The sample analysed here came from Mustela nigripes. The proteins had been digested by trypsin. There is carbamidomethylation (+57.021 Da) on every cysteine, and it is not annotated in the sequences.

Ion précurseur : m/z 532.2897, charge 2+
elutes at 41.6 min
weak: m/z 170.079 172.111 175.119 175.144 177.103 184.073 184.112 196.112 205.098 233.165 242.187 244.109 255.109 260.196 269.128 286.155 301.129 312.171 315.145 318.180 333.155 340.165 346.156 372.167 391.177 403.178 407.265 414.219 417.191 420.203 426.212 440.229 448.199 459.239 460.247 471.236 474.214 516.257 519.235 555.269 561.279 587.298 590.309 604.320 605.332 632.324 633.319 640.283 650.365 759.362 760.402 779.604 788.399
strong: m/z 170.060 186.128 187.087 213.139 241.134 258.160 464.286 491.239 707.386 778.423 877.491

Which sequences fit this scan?
WVAGWGFLK [0.99]

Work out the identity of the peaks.
177.10 int. GF-CO
205.10 int. GF
242.19 y_2-H2O
244.11 int. GW
258.16 a_2
260.20 y_2
286.16 b_2
301.13 int. GWG
315.15 int. AGW
318.18 int. GFL
372.17 int. AGWG
391.18 int. WGF
407.27 y_3
448.20 int. GWGF
464.29 y_4
650.37 y_5
707.39 y_6
778.42 y_7
877.49 y_8